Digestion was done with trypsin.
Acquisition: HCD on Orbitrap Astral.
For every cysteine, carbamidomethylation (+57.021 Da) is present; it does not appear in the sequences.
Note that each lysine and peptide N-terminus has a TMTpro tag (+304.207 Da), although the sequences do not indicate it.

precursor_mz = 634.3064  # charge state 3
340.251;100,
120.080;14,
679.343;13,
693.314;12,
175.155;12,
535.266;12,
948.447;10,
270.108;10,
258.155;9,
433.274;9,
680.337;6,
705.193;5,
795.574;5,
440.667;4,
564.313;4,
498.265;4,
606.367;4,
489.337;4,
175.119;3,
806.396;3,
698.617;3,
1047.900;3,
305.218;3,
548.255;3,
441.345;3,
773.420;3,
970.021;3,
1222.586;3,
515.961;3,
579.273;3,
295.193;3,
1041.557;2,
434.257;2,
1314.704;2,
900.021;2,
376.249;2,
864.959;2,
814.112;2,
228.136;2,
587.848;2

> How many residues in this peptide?
Peptide length = 14 residues.

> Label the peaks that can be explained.
y1 +R = 175.12, y5 = 579.27, y6 +N = 693.31, y7 +I = 806.40, y11 = 1222.59, b1 +Q = 433.27, b2 +M = 564.31, b3 +D = 679.34, b6 +PGD = 948.45, y2-H2O = 258.16, int. DPG = 270.11, imm(F) = 120.08

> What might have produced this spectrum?
QMDPGDFINSSETR (0.99)

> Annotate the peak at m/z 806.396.
m/z 806.396, ion y7, the last 7 residues (INSSETR), charge 1+.

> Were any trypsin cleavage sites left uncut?
Zero missed sites.

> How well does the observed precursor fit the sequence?
Expected m/z 634.3059; deviation +0.9 ppm.

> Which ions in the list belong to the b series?
b1, b2, b3 and b6.